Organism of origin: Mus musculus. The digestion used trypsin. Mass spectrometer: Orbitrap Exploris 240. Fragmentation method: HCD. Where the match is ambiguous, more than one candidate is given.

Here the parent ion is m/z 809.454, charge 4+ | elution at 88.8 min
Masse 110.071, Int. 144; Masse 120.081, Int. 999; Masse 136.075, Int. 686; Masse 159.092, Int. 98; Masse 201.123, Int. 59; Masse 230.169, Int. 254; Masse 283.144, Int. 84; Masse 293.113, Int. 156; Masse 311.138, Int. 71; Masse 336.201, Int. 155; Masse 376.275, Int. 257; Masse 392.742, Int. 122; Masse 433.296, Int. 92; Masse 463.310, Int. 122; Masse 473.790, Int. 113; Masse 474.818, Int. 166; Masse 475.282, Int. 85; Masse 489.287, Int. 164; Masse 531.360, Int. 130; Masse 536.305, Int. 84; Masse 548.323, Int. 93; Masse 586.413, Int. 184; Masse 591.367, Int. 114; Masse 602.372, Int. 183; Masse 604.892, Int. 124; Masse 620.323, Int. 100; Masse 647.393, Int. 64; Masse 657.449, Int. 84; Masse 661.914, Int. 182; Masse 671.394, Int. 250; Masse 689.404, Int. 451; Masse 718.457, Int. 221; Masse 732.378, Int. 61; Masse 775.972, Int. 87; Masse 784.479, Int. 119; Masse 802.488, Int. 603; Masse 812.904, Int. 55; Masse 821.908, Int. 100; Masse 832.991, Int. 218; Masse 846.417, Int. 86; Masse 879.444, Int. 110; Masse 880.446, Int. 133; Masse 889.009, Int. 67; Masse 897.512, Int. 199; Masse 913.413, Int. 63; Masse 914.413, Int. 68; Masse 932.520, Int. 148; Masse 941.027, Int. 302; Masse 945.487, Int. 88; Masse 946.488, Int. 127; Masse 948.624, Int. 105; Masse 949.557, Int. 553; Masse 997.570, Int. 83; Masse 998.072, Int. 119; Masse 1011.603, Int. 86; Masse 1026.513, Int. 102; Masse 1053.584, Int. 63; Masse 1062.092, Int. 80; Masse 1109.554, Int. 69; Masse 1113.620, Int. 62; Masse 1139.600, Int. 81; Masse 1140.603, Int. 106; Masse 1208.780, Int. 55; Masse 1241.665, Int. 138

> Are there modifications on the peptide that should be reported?
Yes, it bears a TMT 6/10/11-plex tag on the N-terminus, a TMT 6/10/11-plex tag on K19 and a TMT 6/10/11-plex tag on K22.

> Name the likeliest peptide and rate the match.
[+229.1629]-STAISLFYELSENDLNFIK[+229.1629]QSK[+229.1629]
Estimated probability: 99%

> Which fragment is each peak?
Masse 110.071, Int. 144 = ?; Masse 120.081, Int. 999 = Imm-F; Masse 136.075, Int. 686 = Imm-Y; Masse 159.092, Int. 98 = ?; Masse 201.123, Int. 59 = internal IS; Masse 230.169, Int. 254 = intact tag; Masse 283.144, Int. 84 = internal FY-CO; Masse 293.113, Int. 156 = internal YE; Masse 311.138, Int. 71 = internal FY; Masse 336.201, Int. 155 = ?; Masse 376.275, Int. 257 = y1; Masse 392.742, Int. 122 = ?; Masse 433.296, Int. 92 = ?; Masse 463.310, Int. 122 = y2; Masse 473.790, Int. 113 = ?; Masse 474.818, Int. 166 = y4++; Masse 475.282, Int. 85 = ?; Masse 489.287, Int. 164 = b3; Masse 531.360, Int. 130 = y5++; Masse 536.305, Int. 84 = ?; Masse 548.323, Int. 93 = ?; Masse 586.413, Int. 184 = ?; Masse 591.367, Int. 114 = y3; Masse 602.372, Int. 183 = b4; Masse 604.892, Int. 124 = y6++; Masse 620.323, Int. 100 = ?; Masse 647.393, Int. 64 = ?; Masse 657.449, Int. 84 = ?; Masse 661.914, Int. 182 = y7++; Masse 671.394, Int. 250 = b5-H2O; Masse 689.404, Int. 451 = b5; Masse 718.457, Int. 221 = y8++; Masse 732.378, Int. 61 = ?; Masse 775.972, Int. 87 = y9++; Masse 784.479, Int. 119 = b6-H2O; Masse 802.488, Int. 603 = b6; Masse 812.904, Int. 55 = ?; Masse 821.908, Int. 100 = ?; Masse 832.991, Int. 218 = y10++; Masse 846.417, Int. 86 = ?; Masse 879.444, Int. 110 = ?; Masse 880.446, Int. 133 = ?; Masse 889.009, Int. 67 = ?; Masse 897.512, Int. 199 = y11++; Masse 913.413, Int. 63 = ?; Masse 914.413, Int. 68 = ?; Masse 932.520, Int. 148 = y12-NH3++; Masse 941.027, Int. 302 = y12++; Masse 945.487, Int. 88 = ?; Masse 946.488, Int. 127 = ?; Masse 948.624, Int. 105 = y4; Masse 949.557, Int. 553 = b7; Masse 997.570, Int. 83 = y13++; Masse 998.072, Int. 119 = y13++ isotope; Masse 1011.603, Int. 86 = ?; Masse 1026.513, Int. 102 = ?; Masse 1053.584, Int. 63 = y14-NH3++; Masse 1062.092, Int. 80 = y14++; Masse 1109.554, Int. 69 = ?; Masse 1113.620, Int. 62 = ?; Masse 1139.600, Int. 81 = ?; Masse 1140.603, Int. 106 = ?; Masse 1208.780, Int. 55 = y6; Masse 1241.665, Int. 138 = b9
Probable second peptide in the scan: [+229.1629]-DQFPEVYVPTVFENYVADIEVDGK[+229.1629]/4 at m/z 808.67, with y2 433.296, y3 548.323, b3 620.323, y4 647.393, b5 846.417, b6 945.487